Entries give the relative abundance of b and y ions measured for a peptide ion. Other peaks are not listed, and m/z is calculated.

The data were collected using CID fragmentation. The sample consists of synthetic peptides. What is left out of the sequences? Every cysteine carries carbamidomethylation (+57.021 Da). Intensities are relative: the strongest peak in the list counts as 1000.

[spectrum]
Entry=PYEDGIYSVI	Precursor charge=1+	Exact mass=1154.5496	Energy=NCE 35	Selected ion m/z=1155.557
mass	Intensity	ion
390.166	294	b(3)
481.266	29	y(4)
505.193	824	b(4)
562.214	235	b(5)
651.371	44	y(6)
675.298	647	b(6)
766.398	59	y(7)
838.362	691	b(7)
895.441	88	y(8)
925.394	559	b(8)
1024.462	1000	b(9)
1058.504	15	y(9)

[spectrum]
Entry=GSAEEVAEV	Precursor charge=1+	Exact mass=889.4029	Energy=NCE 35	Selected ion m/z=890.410
mass	Intensity	ion
345.140	10	b(4)
417.234	20	y(4)
474.183	40	b(5)
546.277	20	y(5)
573.251	220	b(6)
644.289	300	b(7)
675.320	20	y(6)
746.357	20	y(7)
773.331	1000	b(8)

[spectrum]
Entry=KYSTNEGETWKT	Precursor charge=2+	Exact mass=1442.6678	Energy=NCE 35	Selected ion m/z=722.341
mass	Intensity	ion
248.160	65	y(2)
292.166	52	b(2)
425.701	13	y(7) 2+
434.240	52	y(3)
455.201	26	b(8) 2+
480.245	39	b(4)
482.722	130	y(8) 2+
505.725	52	b(9) 2+
535.287	169	y(4)
576.762	91	y(10) 2+
594.288	65	b(5)
598.765	91	b(10) 2+
658.294	182	y(11) 2+
662.812	545	b(11) 2+
664.330	52	y(5)
780.352	39	b(7)
850.394	78	y(7)
909.395	325	b(8)
964.437	78	y(8)
1010.443	416	b(9)
1065.485	91	y(9)
1152.517	403	y(10)
1196.522	1000	b(10)
1315.580	403	y(11)
1324.617	26	b(11)

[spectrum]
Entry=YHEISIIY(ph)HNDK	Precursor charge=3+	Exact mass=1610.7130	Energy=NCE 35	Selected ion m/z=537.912
mass	Intensity	ion
215.590	81	b(3) 2+
257.124	58	y(4) 2+
262.140	70	y(2)
272.132	35	b(4) 2+
301.130	896	b(2)
315.648	35	b(5) 2+
372.190	47	b(6) 2+
376.183	81	y(3)
378.639	186	y(5) 2+
428.732	35	b(7) 2+
430.172	267	b(3)
435.181	453	y(6) 2+
491.723	151	y(7) 2+
513.242	302	y(4)
543.256	58	b(4)
591.781	267	y(9) 2+
618.776	58	b(9) 2+
630.288	174	b(5)
656.303	1000	y(10) 2+
675.798	116	b(10) 2+
724.832	384	y(11) 2+
733.311	419	b(11) 2+
743.372	361	b(6)
756.271	605	y(5)
856.456	93	b(7)
869.355	372	y(6)
982.439	35	y(7)
1069.471	47	y(8)
1099.486	23	b(8)

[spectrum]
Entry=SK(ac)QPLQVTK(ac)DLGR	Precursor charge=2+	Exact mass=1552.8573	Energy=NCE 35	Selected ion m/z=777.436
mass	Intensity	ion
232.140	10	y(2)
258.145	70	b(2)
345.224	120	y(3)
386.203	100	b(3)
460.251	60	y(4)
479.769	10	y(8) 2+
483.256	20	b(4)
536.311	10	y(9) 2+
584.838	40	y(10) 2+
596.340	50	b(5)
630.357	60	y(5)
648.867	120	y(11) 2+
661.869	20	b(11) 2+
690.380	10	b(12) 2+
724.399	60	b(6)
731.405	200	y(6)
733.920	50	y(12) 2+
823.467	50	b(7)
830.473	130	y(7)
924.515	20	b(8)
958.532	120	y(8)
1071.616	40	y(9)
1094.620	20	b(9)
1168.668	1000	y(10)
1209.647	140	b(10)
1296.727	80	y(11)
1322.731	10	b(11)

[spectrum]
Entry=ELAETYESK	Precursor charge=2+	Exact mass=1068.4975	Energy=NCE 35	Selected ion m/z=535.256
mass	Intensity	ion
234.145	130	y(2)
243.134	50	b(2)
314.171	20	b(3)
363.187	110	y(3)
378.674	10	y(6) 2+
414.193	160	y(7) 2+
443.214	30	b(4)
526.251	1000	y(4)
627.298	960	y(5)
756.341	200	y(6)
827.378	210	y(7)
836.367	20	b(7)

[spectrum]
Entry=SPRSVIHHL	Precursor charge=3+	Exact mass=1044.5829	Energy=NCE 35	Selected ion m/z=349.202
mass	Intensity	ion
132.102	105	y(1)
185.092	21	b(2)
203.614	63	y(3) 2+
214.616	42	b(4) 2+
260.156	411	y(4) 2+
264.150	189	b(5) 2+
269.161	232	y(2)
309.690	21	y(5) 2+
320.692	547	b(6) 2+
341.193	42	b(3)
389.222	105	b(7) 2+
406.220	779	y(3)
428.225	95	b(4)
431.256	105	y(7) 2+
457.751	1000	b(8) 2+
479.783	337	y(8) 2+
519.304	495	y(4)
527.294	663	b(5)
640.378	53	b(6)
777.437	63	b(7)

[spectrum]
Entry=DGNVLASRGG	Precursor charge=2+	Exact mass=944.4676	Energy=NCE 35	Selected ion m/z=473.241
mass	Intensity	ion
287.099	170	b(3)
289.162	80	y(3)
376.194	280	y(4)
386.167	410	b(4)
387.217	100	y(8) 2+
407.214	120	b(8) 2+
415.728	70	y(9) 2+
435.725	140	b(9) 2+
447.231	630	y(5)
499.251	230	b(5)
560.315	1000	y(6)
570.288	170	b(6)
657.320	40	b(7)
659.383	100	y(7)
813.421	160	b(8)

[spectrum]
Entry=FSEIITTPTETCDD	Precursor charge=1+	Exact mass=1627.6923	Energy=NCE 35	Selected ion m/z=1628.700
mass	Intensity	ion
792.414	30	b(7)
837.293	1000	y(7)
938.341	250	y(8)
1039.388	180	y(9)
1119.557	30	b(10)
1152.473	80	y(10)
1220.604	30	b(11)
1265.557	50	y(11)
1380.635	10	b(12)
1394.599	10	y(12)
1495.662	80	b(13)